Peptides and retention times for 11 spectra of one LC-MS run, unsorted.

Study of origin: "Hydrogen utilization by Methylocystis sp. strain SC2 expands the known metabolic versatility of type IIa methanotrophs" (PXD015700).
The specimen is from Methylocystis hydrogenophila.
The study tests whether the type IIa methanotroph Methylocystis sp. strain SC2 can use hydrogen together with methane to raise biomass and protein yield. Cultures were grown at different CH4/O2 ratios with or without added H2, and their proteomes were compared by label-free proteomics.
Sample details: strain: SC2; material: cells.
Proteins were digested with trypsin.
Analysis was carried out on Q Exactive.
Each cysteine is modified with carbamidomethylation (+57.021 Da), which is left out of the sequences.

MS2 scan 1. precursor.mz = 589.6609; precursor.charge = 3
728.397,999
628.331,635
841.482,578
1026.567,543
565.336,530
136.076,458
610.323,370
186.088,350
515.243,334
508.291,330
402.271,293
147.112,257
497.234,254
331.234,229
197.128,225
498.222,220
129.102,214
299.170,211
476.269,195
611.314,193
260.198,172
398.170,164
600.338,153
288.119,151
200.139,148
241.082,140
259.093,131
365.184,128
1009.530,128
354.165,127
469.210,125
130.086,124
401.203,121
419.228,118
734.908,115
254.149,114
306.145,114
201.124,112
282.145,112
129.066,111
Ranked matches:
1. QVATDILGQLYYAALK | confident
Ions assigned:
m/z 129.10: y1-H2O
m/z 130.09: y1-NH3
m/z 136.08: imm. Y
m/z 147.11: y1
m/z 186.09: internal GQ
m/z 200.14: a2
m/z 260.20: y2
m/z 282.15: b3-NH3
m/z 288.12: internal ATD
m/z 299.17: b3
m/z 306.15: internal YAA
m/z 331.23: y3
m/z 398.17: internal YYA
m/z 401.20: internal ATDI
m/z 402.27: y4
m/z 419.23: internal YAAL
m/z 469.21: internal YYAA
m/z 497.23: b5-H2O
m/z 498.22: b5-NH3
m/z 515.24: b5
m/z 565.34: y5
m/z 600.34: a6
m/z 610.32: b6-H2O
m/z 628.33: b6
m/z 728.40: y6
m/z 734.91: y13++
m/z 841.48: y7
m/z 1009.53: y9-NH3
m/z 1026.57: y9
RT (min): 115.5

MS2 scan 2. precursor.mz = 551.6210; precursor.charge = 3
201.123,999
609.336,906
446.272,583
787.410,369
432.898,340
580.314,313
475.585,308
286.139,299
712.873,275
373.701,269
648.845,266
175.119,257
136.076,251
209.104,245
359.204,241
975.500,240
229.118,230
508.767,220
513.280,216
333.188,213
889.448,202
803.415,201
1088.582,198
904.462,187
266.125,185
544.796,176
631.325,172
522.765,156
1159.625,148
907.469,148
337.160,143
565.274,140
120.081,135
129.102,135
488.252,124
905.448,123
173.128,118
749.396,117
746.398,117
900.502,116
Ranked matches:
1. DLGAHALATGHYISAR | confident
Ions assigned:
m/z 136.08: imm. Y
m/z 175.12: y1
m/z 201.12: a2
m/z 209.10: internal AH
m/z 229.12: b2
m/z 266.13: internal GAH
m/z 286.14: b3
m/z 333.19: y3
m/z 337.16: internal GAHA
m/z 373.70: y6++
m/z 446.27: y4
m/z 475.59: y14+++
m/z 488.25: y9++
m/z 513.28: y15+++
m/z 522.77: b11++
m/z 544.80: y10++
m/z 565.27: b6
m/z 580.31: y11++
m/z 609.34: y5
m/z 648.85: y12++
m/z 712.87: y14++
m/z 746.40: y6
m/z 749.40: b8
m/z 803.42: y7
m/z 889.45: b10-H2O
m/z 904.46: y8
m/z 907.47: b10
m/z 975.50: y9
m/z 1088.58: y10
m/z 1159.63: y11
RT (min): 48.2

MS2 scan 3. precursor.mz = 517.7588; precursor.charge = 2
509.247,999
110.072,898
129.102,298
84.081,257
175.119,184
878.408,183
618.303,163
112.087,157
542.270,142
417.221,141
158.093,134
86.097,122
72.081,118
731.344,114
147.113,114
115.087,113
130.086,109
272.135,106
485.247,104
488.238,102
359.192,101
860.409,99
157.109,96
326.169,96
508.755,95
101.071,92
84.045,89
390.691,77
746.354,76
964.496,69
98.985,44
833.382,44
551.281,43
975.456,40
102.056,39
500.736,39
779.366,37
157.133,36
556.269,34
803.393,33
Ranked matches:
1. RFNAEQGGR | confident
Ions assigned:
m/z 84.05: imm. E-H2O
m/z 101.07: imm. Q
m/z 102.06: imm. E
m/z 112.09: imm. R-NH3
m/z 157.11: y1-H2O
m/z 158.09: y1-NH3
m/z 175.12: y1
m/z 272.14: y3-NH3
m/z 417.22: y4
m/z 508.76: precursor-H2O++
m/z 509.25: precursor-NH3++
m/z 618.30: b5
m/z 731.34: y7
m/z 746.35: b6
m/z 803.39: b7
m/z 860.41: b8
m/z 878.41: y8
RT (min): 10.1

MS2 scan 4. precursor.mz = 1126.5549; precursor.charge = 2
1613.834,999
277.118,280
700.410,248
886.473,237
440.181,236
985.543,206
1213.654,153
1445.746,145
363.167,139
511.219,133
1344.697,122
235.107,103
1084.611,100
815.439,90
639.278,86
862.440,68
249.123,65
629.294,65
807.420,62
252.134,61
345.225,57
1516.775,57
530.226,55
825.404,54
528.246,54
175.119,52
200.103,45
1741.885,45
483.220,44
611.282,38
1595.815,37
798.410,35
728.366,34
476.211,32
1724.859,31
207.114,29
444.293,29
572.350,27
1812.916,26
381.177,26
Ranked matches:
1. FEYAQPATMEVVADGAQVAVR | confident
Ions assigned:
m/z 175.12: y1
m/z 200.10: internal AQ
m/z 207.11: internal YA-CO
m/z 235.11: internal YA
m/z 249.12: a2
m/z 277.12: b2
m/z 345.23: y3
m/z 363.17: internal YAQ
m/z 440.18: b3
m/z 444.29: y4
m/z 483.22: a4
m/z 511.22: b4
m/z 530.23: internal PATME
m/z 572.35: y5
m/z 611.28: a5
m/z 629.29: internal PATMEV
m/z 639.28: b5
m/z 700.41: y7
m/z 798.41: y8-NH3
m/z 807.42: y16++
m/z 815.44: y8
m/z 862.44: y17-H2O++
m/z 886.47: y9
m/z 985.54: y10
m/z 1084.61: y11
m/z 1213.65: y12
m/z 1344.70: y13
m/z 1445.75: y14
m/z 1516.78: y15
m/z 1595.82: y16-H2O
m/z 1613.83: y16
m/z 1724.86: y17-NH3
m/z 1741.89: y17
m/z 1812.92: y18
RT (min): 84.5

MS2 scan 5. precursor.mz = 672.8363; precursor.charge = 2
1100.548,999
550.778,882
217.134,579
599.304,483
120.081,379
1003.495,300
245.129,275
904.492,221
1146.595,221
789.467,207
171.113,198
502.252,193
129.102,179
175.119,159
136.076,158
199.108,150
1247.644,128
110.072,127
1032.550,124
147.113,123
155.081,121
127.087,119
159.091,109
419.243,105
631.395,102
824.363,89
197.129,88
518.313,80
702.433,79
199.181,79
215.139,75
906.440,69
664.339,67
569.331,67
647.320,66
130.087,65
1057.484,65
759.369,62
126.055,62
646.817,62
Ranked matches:
1. FPPPFANEQAAR | confident
Ions assigned:
m/z 120.08: imm. F
m/z 175.12: y1
m/z 217.13: a2
m/z 245.13: b2
m/z 502.25: y9++
m/z 550.78: y10++
m/z 599.30: y11++
m/z 759.37: y7
m/z 906.44: y8
m/z 1003.50: y9
m/z 1100.55: y10
RT (min): 59.3

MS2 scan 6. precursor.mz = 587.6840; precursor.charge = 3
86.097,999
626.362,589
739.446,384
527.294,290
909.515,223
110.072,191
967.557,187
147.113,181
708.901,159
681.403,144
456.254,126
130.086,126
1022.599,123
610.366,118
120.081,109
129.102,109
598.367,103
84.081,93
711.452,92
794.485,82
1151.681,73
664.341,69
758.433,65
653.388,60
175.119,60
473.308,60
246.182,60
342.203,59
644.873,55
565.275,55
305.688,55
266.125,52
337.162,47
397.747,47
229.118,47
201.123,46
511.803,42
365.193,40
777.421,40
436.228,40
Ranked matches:
1. RALDAVLLDLAHQVVK | confident
Ions assigned:
m/z 84.08: imm. K-NH3
m/z 86.10: imm. L/I
m/z 110.07: imm. H
m/z 129.10: y1-H2O
m/z 130.09: y1-NH3
m/z 147.11: y1
m/z 201.12: internal LD-CO
m/z 229.12: internal LD
m/z 246.18: y2
m/z 266.13: internal HQ
m/z 305.69: y5++
m/z 337.16: internal AHQ
m/z 342.20: internal LLD
m/z 365.19: internal HQV
m/z 397.75: y7++
m/z 436.23: internal AHQV
m/z 456.25: b4
m/z 473.31: y4
m/z 511.80: y9++
m/z 527.29: b5
m/z 598.37: a6
m/z 610.37: y5
m/z 626.36: b6
m/z 644.87: b12++
m/z 681.40: y6
m/z 708.90: b13++
m/z 711.45: a7
m/z 739.45: b7
m/z 758.43: b14++
m/z 794.49: y7
m/z 909.52: y8
m/z 967.56: b9
m/z 1022.60: y9
m/z 1151.68: b11
RT (min): 101.2

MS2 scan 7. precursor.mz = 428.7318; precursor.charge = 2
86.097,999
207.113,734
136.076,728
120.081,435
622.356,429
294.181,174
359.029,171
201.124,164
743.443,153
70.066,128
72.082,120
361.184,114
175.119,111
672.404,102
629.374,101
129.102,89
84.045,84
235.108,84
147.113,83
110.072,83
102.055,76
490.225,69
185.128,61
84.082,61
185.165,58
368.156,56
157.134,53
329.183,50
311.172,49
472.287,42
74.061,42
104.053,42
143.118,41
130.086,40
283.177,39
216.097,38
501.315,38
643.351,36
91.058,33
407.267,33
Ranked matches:
1. AYGGTIFK | fairly confident
Ions assigned:
m/z 74.06: imm. T
m/z 84.08: imm. K-NH3
m/z 86.10: imm. L/I
m/z 120.08: imm. F
m/z 129.10: y1-H2O
m/z 130.09: y1-NH3
m/z 136.08: imm. Y
m/z 147.11: y1
m/z 207.11: a2
m/z 216.10: internal GGT
m/z 235.11: b2
m/z 294.18: y2
m/z 329.18: internal GGTI
m/z 407.27: y3
m/z 622.36: y6
RT (min): 44.3

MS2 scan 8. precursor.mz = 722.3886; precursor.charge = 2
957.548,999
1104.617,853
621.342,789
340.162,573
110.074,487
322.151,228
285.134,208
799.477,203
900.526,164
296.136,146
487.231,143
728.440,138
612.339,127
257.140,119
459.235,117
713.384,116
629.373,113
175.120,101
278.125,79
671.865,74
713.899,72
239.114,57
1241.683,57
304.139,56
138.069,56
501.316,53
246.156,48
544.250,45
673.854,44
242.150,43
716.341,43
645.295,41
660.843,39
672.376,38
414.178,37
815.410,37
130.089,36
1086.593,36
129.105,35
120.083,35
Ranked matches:
1. TTHFGTAVQAAIAR | confident
Ions assigned:
m/z 110.07: imm. H
m/z 120.08: imm. F
m/z 175.12: y1
m/z 239.11: internal TH
m/z 246.16: y2
m/z 257.14: internal HF-CO
m/z 285.13: internal HF
m/z 322.15: b3-H2O
m/z 340.16: b3
m/z 459.24: a4
m/z 487.23: b4
m/z 501.32: y5
m/z 544.25: b5
m/z 621.34: y12++
m/z 629.37: y6
m/z 645.30: b6
m/z 671.87: y13++
m/z 713.38: precursor-H2O++
m/z 716.34: b7
m/z 728.44: y7
m/z 799.48: y8
m/z 815.41: b8
m/z 900.53: y9
m/z 957.55: y10
m/z 1104.62: y11
m/z 1241.68: y12
RT (min): 49.1

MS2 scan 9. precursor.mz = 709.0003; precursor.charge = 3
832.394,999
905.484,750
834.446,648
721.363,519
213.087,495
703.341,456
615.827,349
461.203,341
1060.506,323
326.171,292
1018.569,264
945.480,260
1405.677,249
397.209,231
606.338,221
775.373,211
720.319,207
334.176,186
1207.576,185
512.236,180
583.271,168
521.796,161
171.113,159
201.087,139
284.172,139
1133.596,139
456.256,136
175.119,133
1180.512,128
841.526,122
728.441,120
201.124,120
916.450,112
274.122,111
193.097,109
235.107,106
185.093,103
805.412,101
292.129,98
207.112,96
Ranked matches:
1. LGYAEADPTFDIGGFDTAHK | confident
Ions assigned:
m/z 171.11: b2
m/z 284.17: y2
m/z 292.13: internal GYA
m/z 334.18: b3
m/z 456.26: y4
m/z 461.20: internal DPTF
m/z 703.34: y13++
m/z 720.32: b7
m/z 775.37: y7
m/z 832.39: y8
m/z 945.48: y9
m/z 1060.51: y10
m/z 1180.51: b11
m/z 1207.58: y11
m/z 1405.68: y13
RT (min): 78.7

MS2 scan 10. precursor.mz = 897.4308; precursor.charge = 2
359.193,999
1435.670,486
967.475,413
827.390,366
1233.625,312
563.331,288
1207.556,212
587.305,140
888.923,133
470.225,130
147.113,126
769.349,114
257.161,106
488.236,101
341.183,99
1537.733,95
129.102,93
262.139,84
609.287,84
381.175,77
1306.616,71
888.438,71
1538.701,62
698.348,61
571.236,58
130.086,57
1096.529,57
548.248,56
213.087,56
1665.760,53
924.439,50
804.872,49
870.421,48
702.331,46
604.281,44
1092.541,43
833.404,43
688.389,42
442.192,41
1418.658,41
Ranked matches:
1. KGAPTNEEPPADVEPDK | confident
Ions assigned:
m/z 129.10: y1-H2O
m/z 130.09: y1-NH3
m/z 147.11: y1
m/z 213.09: internal PD
m/z 257.16: b3
m/z 262.14: y2
m/z 341.18: y3-H2O
m/z 359.19: y3
m/z 381.18: internal PPAD
m/z 442.19: internal PTNE
m/z 470.23: y4-H2O
m/z 488.24: y4
m/z 571.24: internal PTNEE
m/z 587.31: y5
m/z 604.28: b12++
m/z 609.29: internal PPADVE
m/z 698.35: b7
m/z 702.33: y6
m/z 769.35: y14++
m/z 804.87: y15++
m/z 827.39: b8
m/z 870.42: y8
m/z 888.92: precursor-NH3++
m/z 924.44: b9
m/z 967.48: y9
m/z 1092.54: b11
m/z 1207.56: b12
m/z 1306.62: b13
m/z 1418.66: b14-NH3
m/z 1435.67: b14
m/z 1665.76: y16
RT (min): 27.9

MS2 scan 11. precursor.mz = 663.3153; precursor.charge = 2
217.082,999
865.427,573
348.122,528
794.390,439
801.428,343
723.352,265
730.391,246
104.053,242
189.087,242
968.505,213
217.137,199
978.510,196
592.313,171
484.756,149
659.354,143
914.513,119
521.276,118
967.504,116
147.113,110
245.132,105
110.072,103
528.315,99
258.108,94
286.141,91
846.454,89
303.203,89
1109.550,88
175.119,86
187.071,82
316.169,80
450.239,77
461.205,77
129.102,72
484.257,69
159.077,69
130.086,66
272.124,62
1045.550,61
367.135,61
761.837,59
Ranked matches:
1. SEMLAAMAAM[+15.9949]GVK | confident
Ions assigned:
m/z 104.05: imm. M
m/z 129.10: y1-H2O
m/z 130.09: y1-NH3
m/z 147.11: y1
m/z 189.09: a2
m/z 217.08: b2
m/z 217.14: internal ML-CO
m/z 245.13: internal ML
m/z 303.20: y3
m/z 316.17: internal MLA
m/z 348.12: b3
m/z 450.24: y4
m/z 461.21: b4
m/z 521.28: y5
m/z 528.32: y6-CH4SO
m/z 592.31: y6
m/z 659.35: y7-CH4SO
m/z 723.35: y7
m/z 730.39: y8-CH4SO
m/z 794.39: y8
m/z 801.43: y9-CH4SO
m/z 865.43: y9
m/z 914.51: y10-CH4SO
m/z 978.51: y10
m/z 1045.55: y11-CH4SO
m/z 1109.55: y11
RT (min): 64.4